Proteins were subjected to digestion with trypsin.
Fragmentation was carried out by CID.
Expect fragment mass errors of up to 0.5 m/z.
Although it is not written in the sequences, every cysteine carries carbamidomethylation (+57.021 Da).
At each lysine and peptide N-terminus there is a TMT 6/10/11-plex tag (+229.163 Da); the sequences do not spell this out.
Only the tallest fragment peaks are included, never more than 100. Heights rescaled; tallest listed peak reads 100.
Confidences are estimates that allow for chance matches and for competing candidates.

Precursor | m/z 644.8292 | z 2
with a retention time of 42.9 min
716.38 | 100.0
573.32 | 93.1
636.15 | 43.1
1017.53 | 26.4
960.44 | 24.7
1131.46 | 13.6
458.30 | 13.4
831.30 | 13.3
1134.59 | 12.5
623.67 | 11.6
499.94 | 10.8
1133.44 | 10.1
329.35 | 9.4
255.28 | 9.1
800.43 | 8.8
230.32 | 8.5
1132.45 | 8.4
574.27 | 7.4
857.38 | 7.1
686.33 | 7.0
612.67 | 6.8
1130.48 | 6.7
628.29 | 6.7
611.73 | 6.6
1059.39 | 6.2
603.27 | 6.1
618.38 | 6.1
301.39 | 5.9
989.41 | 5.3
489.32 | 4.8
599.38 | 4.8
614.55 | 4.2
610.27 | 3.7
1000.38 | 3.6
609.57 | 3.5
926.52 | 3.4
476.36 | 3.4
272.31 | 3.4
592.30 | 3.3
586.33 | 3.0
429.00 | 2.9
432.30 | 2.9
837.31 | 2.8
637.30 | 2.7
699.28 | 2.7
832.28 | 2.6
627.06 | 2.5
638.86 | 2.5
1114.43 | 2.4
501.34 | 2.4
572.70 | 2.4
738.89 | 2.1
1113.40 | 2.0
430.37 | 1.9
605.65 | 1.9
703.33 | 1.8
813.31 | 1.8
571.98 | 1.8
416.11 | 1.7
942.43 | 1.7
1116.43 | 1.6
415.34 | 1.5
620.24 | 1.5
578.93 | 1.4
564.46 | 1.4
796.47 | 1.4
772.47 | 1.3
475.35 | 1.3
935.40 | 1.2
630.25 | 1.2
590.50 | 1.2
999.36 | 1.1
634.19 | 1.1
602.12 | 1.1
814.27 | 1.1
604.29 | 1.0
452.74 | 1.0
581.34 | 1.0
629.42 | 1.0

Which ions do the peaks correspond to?
272.31 -> y2, 432.30 -> y3, 489.32 -> y4, 603.27 -> y5, 716.38 -> y6, 831.30 -> y7, 960.44 -> y8, 329.35 -> b1, 458.30 -> b2, 573.32 -> b3, 686.33 -> b4, 800.43 -> b5, 857.38 -> b6, 1017.53 -> b7, 1114.43 -> b8, 586.33 -> y5-NH3, 699.28 -> y6-NH3, 1000.38 -> b7-NH3, 301.39 -> a1, 636.15 -> precursor-H2O^2, 574.27 -> b3 isotope, 604.29 -> y5 isotope, 832.28 -> y7 isotope

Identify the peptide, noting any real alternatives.
VEDINGCPR
Probability correct: 0.99
Also possible: nothing close

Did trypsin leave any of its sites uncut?
It has none.